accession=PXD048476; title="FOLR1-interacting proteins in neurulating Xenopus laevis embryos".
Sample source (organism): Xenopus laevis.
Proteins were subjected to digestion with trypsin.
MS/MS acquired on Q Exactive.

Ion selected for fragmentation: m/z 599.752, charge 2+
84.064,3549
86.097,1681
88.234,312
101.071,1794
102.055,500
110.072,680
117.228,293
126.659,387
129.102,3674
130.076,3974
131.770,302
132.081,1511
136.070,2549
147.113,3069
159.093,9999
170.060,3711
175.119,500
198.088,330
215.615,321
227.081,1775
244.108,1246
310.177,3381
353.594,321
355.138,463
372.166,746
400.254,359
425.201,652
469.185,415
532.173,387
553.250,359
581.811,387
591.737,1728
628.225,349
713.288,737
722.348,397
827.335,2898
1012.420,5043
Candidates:
1) WGQNC(cam)QDYK: confident
Share of listed intensity explained: 57%
Bond coverage: 7 of 8
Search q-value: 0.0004
Peak annotations:
84.064,3549 (?)
86.097,1681 (?)
88.234,312 (?)
101.071,1794 (Q immonium)
102.055,500 (?)
110.072,680 (?)
117.228,293 (?)
126.659,387 (?)
129.102,3674 (y_1-H2O)
130.076,3974 (?)
131.770,302 (?)
132.081,1511 (?)
136.070,2549 (?)
147.113,3069 (y_1)
159.093,9999 (W immonium)
170.060,3711 (?)
175.119,500 (?)
198.088,330 (?)
215.615,321 (?)
227.081,1775 (?)
244.108,1246 (b_2)
310.177,3381 (y_2)
353.594,321 (?)
355.138,463 (b_3-NH3)
372.166,746 (b_3)
400.254,359 (?)
425.201,652 (y_3)
469.185,415 (b_4-NH3)
532.173,387 (?)
553.250,359 (?)
581.811,387 (?)
591.737,1728 (?)
628.225,349 (b_5-H2O)
713.288,737 (y_5)
722.348,397 (?)
827.335,2898 (y_6)
1012.420,5043 (y_8)